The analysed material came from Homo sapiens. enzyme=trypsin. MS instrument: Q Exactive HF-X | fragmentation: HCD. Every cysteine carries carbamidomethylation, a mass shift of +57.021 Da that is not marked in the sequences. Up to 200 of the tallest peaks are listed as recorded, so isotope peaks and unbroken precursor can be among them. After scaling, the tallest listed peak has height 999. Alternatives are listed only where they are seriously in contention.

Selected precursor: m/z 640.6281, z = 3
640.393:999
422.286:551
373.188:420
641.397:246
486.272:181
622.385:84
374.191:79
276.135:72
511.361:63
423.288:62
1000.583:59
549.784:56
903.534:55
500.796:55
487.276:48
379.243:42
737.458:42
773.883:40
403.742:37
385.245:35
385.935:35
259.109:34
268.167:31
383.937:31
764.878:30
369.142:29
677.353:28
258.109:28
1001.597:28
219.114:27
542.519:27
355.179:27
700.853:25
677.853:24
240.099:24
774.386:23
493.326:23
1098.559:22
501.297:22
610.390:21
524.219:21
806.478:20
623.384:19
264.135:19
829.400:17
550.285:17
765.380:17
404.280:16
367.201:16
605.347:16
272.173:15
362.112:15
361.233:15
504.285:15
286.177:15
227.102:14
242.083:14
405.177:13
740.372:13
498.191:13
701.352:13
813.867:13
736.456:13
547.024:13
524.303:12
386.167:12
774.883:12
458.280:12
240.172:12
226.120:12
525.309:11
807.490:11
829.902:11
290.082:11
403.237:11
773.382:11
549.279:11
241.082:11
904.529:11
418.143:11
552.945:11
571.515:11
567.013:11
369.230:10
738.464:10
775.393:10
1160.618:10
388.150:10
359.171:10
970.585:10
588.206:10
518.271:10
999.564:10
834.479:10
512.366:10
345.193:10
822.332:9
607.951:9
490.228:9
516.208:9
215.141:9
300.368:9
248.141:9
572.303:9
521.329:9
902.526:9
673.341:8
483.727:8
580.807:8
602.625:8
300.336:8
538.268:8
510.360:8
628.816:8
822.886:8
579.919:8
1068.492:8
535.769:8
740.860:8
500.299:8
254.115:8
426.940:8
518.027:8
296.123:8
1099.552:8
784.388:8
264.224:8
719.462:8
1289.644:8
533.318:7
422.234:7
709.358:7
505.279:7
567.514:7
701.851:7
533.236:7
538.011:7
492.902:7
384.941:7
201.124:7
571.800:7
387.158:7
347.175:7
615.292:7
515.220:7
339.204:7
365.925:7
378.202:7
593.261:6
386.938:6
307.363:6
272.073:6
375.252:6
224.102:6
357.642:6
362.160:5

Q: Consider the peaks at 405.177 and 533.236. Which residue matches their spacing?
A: They sit 128.059 apart, and that matches glutamine (Q) (residue mass 128.059).

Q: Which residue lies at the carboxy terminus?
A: The residue is lysine (K).

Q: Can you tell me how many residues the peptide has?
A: Its length is 15 residues.

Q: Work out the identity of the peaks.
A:
511.36 → y4
737.46 → y6 +PE
369.23 → y6²⁺
1098.56 → y9 +PPS(ph)
549.78 → y9²⁺
276.14 → b2 +FQ
405.18 → b3 +E
533.24 → b4 +Q
622.39 → y5-H2O
806.48 → y7-H3PO4
403.74 → y7-H3PO4²⁺
903.53 → y8-H3PO4
1000.58 → y9-H3PO4
500.80 → y9-H3PO4²⁺
1160.62 → y10-H3PO4
580.81 → y10-H3PO4²⁺
1289.64 → y11-H3PO4
709.36 → y12-H3PO4²⁺
773.88 → y13-H3PO4²⁺
813.87 → y13-H2O²⁺
259.11 → b2-NH3
388.15 → b3-NH3
515.22 → b4-H2O
516.21 → b4-NH3
248.14 → a2
361.23 → int(PTR(+6))
362.11 → int(PPS(ph))
386.17 → int(QEQ)
418.14 → int(QEC)
588.21 → int(PPS(ph)PE)
501.30 → y9-H3PO4²⁺ isotope
512.37 → y4 isotope
550.29 → y9²⁺ isotope
623.38 → y5-H2O isotope
738.46 → y6 isotope
774.39 → y13-H3PO4²⁺ isotope
774.88 → y13-H3PO4²⁺ 2nd isotope
904.53 → y8-H3PO4 isotope
1099.55 → y9 isotope

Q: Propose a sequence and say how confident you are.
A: FQEQECPPS(ph)PEPTR(+6)K(+4) (very high)

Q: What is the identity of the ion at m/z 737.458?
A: What appears at m/z 737.458 is y6, namely the last 6 residues (PEPTRK), charge 1+.

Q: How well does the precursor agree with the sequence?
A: Calculated m/z: 640.6249; error: +4.9 ppm.